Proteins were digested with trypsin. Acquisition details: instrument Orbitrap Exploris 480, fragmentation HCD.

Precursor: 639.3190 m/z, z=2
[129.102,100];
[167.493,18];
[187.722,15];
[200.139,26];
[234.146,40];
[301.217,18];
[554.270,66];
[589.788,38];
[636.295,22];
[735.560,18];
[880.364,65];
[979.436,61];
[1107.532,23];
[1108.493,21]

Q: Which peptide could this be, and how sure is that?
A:
#1 VAKVDEWTDSK: 0.99

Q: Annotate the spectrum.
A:
129.102 → y1-H2O
200.139 → int AK
234.146 → y2
554.270 → y9++
589.788 → y10++
636.295 → y5
880.364 → y7
979.436 → y8
1107.532 → y9

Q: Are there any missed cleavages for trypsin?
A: 1; cleavage was missed after K3.

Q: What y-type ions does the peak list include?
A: y2, y5, y7, y8, y9 and y10.

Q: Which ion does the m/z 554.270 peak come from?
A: The signal at m/z 554.270 is annotated y9++: the last 9 residues (KVDEWTDSK), charge 2+.

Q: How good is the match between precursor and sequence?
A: The calculated m/z equals 639.3222; accordingly, the error equals -5.1 ppm.